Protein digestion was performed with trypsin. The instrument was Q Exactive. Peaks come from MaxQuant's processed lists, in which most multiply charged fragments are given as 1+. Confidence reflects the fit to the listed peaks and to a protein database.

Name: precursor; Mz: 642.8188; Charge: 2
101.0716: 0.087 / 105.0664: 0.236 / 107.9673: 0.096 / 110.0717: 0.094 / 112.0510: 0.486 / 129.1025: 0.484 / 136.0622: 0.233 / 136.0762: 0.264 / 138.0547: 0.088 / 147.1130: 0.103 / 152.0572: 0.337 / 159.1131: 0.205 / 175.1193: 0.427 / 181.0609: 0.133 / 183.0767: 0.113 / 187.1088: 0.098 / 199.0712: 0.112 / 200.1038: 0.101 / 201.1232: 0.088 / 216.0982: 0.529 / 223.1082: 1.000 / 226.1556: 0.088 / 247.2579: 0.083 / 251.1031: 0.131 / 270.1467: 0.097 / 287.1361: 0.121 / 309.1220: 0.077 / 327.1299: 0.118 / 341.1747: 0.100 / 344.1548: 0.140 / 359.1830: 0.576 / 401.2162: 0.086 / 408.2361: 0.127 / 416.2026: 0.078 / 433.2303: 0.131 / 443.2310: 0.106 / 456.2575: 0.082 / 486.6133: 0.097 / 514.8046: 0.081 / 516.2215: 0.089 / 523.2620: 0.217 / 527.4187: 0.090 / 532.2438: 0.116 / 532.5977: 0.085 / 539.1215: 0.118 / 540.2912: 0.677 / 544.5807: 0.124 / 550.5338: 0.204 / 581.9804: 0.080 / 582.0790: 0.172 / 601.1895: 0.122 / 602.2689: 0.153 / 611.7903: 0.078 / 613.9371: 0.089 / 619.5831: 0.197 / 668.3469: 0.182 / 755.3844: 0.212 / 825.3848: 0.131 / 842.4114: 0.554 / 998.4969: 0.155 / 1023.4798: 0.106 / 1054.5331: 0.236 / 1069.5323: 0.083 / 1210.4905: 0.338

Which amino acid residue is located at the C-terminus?
Asparagine, i.e. N.

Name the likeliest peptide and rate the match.
SQAGVSSGAPPGRN, firm, 99%

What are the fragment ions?
Q immonium = 101.0716, b2-NH3+ = 199.0712, b2+ = 216.0982, b3+ = 287.1361, b4-NH3+ = 327.1299, b4+ = 344.1548, PPGR internal = 408.2361, b5+ = 443.2310, y5-NH3+ = 523.2620, y5+ = 540.2912, y7+ = 668.3469, y8+ = 755.3844, b10-NH3+ = 825.3848, b10+ = 842.4114, y11+ = 998.4969, y12+ = 1069.5323

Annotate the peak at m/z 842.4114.
The peak at m/z 842.4114 is assigned to b10+, which represents the first 10 residues (SQAGVSSGAP), charge 1+.

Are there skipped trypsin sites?
Number missed: 1, directly after R13.